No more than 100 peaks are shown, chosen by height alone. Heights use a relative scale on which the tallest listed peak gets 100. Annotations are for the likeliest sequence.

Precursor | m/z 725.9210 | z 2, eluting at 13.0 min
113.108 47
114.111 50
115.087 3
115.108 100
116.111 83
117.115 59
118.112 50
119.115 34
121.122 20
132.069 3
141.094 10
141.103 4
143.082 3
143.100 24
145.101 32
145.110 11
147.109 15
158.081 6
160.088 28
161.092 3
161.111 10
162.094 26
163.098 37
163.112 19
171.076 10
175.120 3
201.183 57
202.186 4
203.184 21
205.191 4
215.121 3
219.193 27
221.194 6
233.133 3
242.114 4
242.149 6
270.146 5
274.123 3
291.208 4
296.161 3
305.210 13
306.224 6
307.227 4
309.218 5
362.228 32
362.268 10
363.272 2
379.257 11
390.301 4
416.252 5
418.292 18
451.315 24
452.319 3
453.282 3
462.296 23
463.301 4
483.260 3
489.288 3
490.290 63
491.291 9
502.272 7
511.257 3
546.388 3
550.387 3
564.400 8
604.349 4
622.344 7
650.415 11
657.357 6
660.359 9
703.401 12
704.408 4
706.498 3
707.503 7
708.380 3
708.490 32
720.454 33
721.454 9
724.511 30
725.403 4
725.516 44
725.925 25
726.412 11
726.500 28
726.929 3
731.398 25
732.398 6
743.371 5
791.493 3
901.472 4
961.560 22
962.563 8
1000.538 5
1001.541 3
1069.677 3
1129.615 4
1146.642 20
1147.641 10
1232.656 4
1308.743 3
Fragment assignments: y1 +K[iTRAQ8plex] at 451.32, y2 +V at 550.39, y4 +P[Oxidation]G at 720.45, y5 +A at 791.49, y7 +P[Oxidation]G at 961.56, b1 +[iTRAQ8plex]-G at 362.23, b2 +Q at 490.29, b4 +P[Oxidation]G at 660.36, b5 +A at 731.40, b7 +P[Oxidation]G at 901.47, b8 +V at 1000.54, y6-NH3²⁺ at 416.25, a2 at 462.30, a5 at 703.40, precursor²⁺ at 725.93, internal P[Oxidation]GA at 242.11, internal P[Oxidation]GV at 270.15, whole tag at 305.21, tag reporter at 113.11, tag reporter at 114.11, tag reporter at 115.11, tag reporter at 116.11, tag reporter at 117.12, tag reporter at 118.11, tag reporter at 119.12, tag reporter at 121.12, y1 iso1 at 452.32, a2 iso1 at 463.30, b2 iso1 at 491.29, a5 iso1 at 704.41, y4 iso1 at 721.45, b5 iso1 at 732.40, y7 iso1 at 962.56, b8 iso1 at 1001.54
Suggested sequence: [iTRAQ8plex]-GQP[Oxidation]GAP[Oxidation]GVK[iTRAQ8plex], 65%

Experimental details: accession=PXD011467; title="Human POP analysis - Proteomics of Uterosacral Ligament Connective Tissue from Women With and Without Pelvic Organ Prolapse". Sample source (organism): Homo sapiens. Recorded for this sample: material: uterosacral ligament connective tissue. Proteins were subjected to digestion with trypsin. Run on Q Exactive.